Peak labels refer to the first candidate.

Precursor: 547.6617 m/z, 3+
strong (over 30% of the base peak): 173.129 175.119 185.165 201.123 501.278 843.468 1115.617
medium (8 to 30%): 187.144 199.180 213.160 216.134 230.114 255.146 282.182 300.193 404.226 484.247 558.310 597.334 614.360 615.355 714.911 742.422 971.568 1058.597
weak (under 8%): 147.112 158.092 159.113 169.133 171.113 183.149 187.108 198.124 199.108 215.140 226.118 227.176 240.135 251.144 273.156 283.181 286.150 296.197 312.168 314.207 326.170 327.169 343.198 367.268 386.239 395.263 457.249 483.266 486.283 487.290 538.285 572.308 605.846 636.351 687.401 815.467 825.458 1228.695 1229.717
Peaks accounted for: {"y1": 175.119, "y3": 404.226, "y4": 501.278, "y4^2": 251.144, "y5": 614.360, "y6": 742.422, "y7": 843.468, "y8": 971.568, "y8^2": 486.283, "y9": 1058.597, "y10": 1115.617, "y10^2": 558.310, "y11": 1228.695, "y13^2": 714.911, "b2": 213.160, "b3": 300.193, "y1-17": 158.092, "y2-17": 286.150, "y4-18": 483.266, "y4-17": 484.247, "y5-17": 597.334, "y7-18": 825.458, "y11-18^2": 605.846, "b3-18": 282.182, "b4-18": 395.263, "a2": 185.165, "internal VS-28": 159.113, "internal IG": 171.113, "internal SL-28": 173.129, "internal VS": 187.108, "internal SK-18": 198.124, "internal PT": 199.108, "internal LI-28": 199.180, "internal SL": 201.123, "internal SK": 216.134, "internal LI": 227.176, "internal TQ": 230.114, "internal GSK-18": 255.146, "internal GSK": 273.156, "internal SLI-18": 296.197, "internal SLI": 314.207, "internal PTQ": 327.169, "internal TQI": 343.198, "internal IGSK": 386.239}
Proposed peptide: LVSLIGSKTQIPTQR [confident, 99%]
Monoisotopic mass: 1639.9621 Da
Bonds covered: 12 of 14
Neutral mass: 1639.963 Da
Order not fixed by the main ion series: L1-V2, T13-Q14

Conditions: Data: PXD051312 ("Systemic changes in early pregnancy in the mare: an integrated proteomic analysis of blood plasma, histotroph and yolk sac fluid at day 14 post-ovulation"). Species sampled: Equus caballus. The proteins underwent trypsin digestion. Fragmented by HCD.